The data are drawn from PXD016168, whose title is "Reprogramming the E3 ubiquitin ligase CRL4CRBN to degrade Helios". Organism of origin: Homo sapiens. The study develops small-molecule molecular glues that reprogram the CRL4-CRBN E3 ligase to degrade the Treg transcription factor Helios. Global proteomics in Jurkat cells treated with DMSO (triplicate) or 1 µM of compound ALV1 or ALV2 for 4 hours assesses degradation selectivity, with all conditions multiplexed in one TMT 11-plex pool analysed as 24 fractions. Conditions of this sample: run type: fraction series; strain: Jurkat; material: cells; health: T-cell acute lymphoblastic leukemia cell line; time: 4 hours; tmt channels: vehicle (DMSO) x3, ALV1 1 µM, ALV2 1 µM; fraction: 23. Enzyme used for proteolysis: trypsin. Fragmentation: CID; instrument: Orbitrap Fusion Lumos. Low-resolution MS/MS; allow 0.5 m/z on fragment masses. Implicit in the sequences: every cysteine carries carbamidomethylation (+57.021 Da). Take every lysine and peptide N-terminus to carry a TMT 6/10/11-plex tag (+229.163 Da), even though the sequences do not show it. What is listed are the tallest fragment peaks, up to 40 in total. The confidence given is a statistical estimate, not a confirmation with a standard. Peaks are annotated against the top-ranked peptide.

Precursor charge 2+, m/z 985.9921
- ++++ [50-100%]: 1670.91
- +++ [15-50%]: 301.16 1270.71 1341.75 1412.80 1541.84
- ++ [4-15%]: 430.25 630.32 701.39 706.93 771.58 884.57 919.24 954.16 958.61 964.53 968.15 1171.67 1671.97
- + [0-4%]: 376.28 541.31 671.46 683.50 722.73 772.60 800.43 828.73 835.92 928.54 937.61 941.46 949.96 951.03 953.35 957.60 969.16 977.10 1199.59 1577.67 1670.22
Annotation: 301.16 is y3 +PNA, 430.25 is y4 +E, 630.32 is y6 +AE, 701.39 is y7 +A, 800.43 is y8 +V, 683.50 is b5, 1171.67 is b9, 1270.71 is b10 +V, 1341.75 is b11 +A, 1412.80 is b12 +A, 1541.84 is b13 +E, 1670.91 is b14 +E, 541.31 is y5-H2O, 977.10 is precursor-H2O 2+, 1671.97 is b14 iso1
Interpretation: LGLGIDEDEVAAEEPNA
Estimated probability: 90%
Modified residues: only the fixed ones; Elemental formula: C81[13C]4H136N19[15N]O33; Calculated monoisotopic mass: 1969.9683 Da; Intensity explained: 76%; Bond coverage: 7 of 16; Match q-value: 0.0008; Protein: Heat shock protein HSP 90-beta (HSP90AB1, P08238); Organism: Homo sapiens; Observed mass: 1969.970 Da; Residues the ladder does not order: L1-I5, D6-E9, P15-A17